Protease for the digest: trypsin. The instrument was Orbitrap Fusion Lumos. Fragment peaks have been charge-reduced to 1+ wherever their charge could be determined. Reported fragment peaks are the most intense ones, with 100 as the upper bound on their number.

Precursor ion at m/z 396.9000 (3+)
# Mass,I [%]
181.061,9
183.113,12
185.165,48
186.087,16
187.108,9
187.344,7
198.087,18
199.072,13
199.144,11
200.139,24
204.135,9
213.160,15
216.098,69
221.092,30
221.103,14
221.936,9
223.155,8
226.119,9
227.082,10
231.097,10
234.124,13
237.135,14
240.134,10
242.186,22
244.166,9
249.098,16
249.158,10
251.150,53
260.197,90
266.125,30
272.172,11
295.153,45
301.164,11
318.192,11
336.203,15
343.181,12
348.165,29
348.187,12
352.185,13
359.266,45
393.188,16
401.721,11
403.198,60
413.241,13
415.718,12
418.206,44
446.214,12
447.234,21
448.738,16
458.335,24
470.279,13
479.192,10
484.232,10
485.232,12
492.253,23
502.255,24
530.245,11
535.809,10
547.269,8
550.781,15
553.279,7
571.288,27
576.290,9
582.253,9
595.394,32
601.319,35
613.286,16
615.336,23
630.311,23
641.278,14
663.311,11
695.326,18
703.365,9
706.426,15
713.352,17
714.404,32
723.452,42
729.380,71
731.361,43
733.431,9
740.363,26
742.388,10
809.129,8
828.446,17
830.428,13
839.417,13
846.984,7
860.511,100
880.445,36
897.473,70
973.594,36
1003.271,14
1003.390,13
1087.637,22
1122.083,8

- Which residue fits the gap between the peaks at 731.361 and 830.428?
  Observed 99.067, residue mass 99.068, matched to valine (V).

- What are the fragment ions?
  y2	260.197
y3	359.266
y4	458.335
y5	595.394
y6	723.452
y7	860.511
y8	973.594
y9	1087.637
b2	216.098
b6	731.361
b7	830.428
b7^2	415.718
y2-18	242.186
y6-17	706.426
y9-17^2	535.809
b2-18	198.087
b2-17	199.072
b5-18	576.290
b6-18	713.352
a6	703.365
int HVV	336.203
int HQHV	502.255

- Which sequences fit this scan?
  TNLHQHVVLK
Confidence: 0.99

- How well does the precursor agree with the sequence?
  Theory gives m/z 396.8998; the error is then +0.6 ppm.